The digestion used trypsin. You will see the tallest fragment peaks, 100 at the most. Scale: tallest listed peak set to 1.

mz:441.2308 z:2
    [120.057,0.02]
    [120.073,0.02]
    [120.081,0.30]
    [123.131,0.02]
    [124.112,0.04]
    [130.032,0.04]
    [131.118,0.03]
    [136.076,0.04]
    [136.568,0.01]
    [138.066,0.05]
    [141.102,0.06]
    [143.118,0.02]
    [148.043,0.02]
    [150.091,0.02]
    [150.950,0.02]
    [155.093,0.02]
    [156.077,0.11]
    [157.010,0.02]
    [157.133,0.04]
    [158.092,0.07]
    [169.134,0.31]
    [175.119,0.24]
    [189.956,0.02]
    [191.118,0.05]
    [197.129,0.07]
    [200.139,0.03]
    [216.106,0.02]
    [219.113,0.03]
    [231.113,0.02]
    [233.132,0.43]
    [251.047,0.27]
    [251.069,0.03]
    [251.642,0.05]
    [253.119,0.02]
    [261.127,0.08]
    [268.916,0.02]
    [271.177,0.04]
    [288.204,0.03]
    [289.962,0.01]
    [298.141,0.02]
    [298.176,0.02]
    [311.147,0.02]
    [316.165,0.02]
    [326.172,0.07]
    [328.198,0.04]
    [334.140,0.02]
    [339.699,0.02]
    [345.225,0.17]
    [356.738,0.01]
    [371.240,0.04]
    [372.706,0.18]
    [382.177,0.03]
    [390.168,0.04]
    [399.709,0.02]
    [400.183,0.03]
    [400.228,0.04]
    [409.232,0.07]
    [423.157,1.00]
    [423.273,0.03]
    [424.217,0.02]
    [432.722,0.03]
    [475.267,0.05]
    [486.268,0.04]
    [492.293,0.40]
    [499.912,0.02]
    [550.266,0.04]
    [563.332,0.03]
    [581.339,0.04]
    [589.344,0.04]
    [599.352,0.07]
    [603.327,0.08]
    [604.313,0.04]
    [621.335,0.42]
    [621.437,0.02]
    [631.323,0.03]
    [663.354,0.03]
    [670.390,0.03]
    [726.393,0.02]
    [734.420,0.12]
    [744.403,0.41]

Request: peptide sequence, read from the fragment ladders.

Since the precursor at m/z 441.2308 has charge 2+, its neutral mass is 880.447 Da.

y ladder, read from the C-terminal end, beginning with water plus a proton (19.018):
y1 175.119: +156.101 = R
y2 288.204: +113.085 = L/I
y3 345.225: +57.021 = G
y4 492.293: +147.068 = F
y5 621.335: +129.042 = E
y6 734.420: +113.085 = L/I
From the end of the y ladder to the whole peptide (MH+): 147.03 = M(+15.99)

b ions in order from the N-terminus, measured from a proton (1.007):
b2 261.127: +260.120 = possibly L/I + M(+15.99), or P + Y
b3 390.168: +129.041 = E

The match is M[Oxidation]LEFGLR (calculated mass 880.448 Da). Telling L from I takes more than these masses.

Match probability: 99%
Identified fragments: 120.081 = imm. F, 158.092 = y1-NH3, 175.119 = y1, 197.129 = b2-CH4SO, 233.132 = a2, 261.127 = b2, 271.177 = y2-NH3, 288.204 = y2, 326.172 = b3-CH4SO, 328.198 = y3-NH3, 334.140 = internal EFG, 345.225 = y3, 390.168 = b3, 409.232 = parent-CH4SO++, 432.722 = parent-NH3++, 475.267 = y4-NH3, 492.293 = y4, 603.327 = y5-H2O, 604.313 = y5-NH3, 621.335 = y5, 734.420 = y6